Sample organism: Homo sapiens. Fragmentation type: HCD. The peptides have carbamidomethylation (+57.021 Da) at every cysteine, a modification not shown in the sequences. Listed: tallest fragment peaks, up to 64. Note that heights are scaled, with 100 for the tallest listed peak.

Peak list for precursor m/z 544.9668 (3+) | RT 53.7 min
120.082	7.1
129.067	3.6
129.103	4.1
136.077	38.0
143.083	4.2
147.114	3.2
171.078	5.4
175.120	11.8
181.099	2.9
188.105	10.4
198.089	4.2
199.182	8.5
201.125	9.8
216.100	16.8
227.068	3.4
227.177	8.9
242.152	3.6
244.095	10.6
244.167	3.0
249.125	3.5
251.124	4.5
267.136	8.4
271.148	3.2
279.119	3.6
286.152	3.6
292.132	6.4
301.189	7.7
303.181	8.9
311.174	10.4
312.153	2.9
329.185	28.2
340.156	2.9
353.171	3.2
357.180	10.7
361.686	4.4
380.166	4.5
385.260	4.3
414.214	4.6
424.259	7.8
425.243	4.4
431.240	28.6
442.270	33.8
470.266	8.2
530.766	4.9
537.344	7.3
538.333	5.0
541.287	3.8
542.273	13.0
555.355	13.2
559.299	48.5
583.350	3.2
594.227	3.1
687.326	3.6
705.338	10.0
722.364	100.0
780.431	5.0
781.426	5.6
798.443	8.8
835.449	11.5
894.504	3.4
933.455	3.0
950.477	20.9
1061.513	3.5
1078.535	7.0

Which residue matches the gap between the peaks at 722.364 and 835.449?
The observed gap, 113.085, agrees with the residue mass of leucine or isoleucine (L/I), 113.084.

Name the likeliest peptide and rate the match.
NTLLIQDIYQQQR (99%)

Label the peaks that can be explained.
136.077 is imm Y | 175.120 is y1 | 188.105 is a2 | 198.089 is b2-H2O | 199.182 is internal LL-CO | 216.100 is b2 | 227.177 is internal LL | 242.152 is internal IQ | 244.095 is internal QD | 286.152 is y2-NH3 | 292.132 is internal YQ | 301.189 is a3 | 303.181 is y2 | 311.174 is b3-H2O | 329.185 is b3 | 353.171 is y5-NH3++ | 357.180 is internal IQD | 361.686 is y5++ | 414.214 is y3-NH3 | 424.259 is b4-H2O | 425.243 is b4-NH3 | 431.240 is y3 | 442.270 is b4 | 470.266 is internal LIQD | 530.766 is y8-H2O++ | 537.344 is b5-H2O | 538.333 is b5-NH3 | 541.287 is y4-H2O | 542.273 is y4-NH3 | 555.355 is b5 | 559.299 is y4 | 705.338 is y5-NH3 | 722.364 is y5 | 780.431 is b7-H2O | 798.443 is b7 | 835.449 is y6 | 894.504 is b8-NH3 | 933.455 is y7-NH3 | 950.477 is y7 | 1061.513 is y8-NH3 | 1078.535 is y8

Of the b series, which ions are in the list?
b2, b3, b4, b5 and b7.

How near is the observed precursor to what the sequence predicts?
Calculated m/z: 544.9616; error: +9.5 ppm.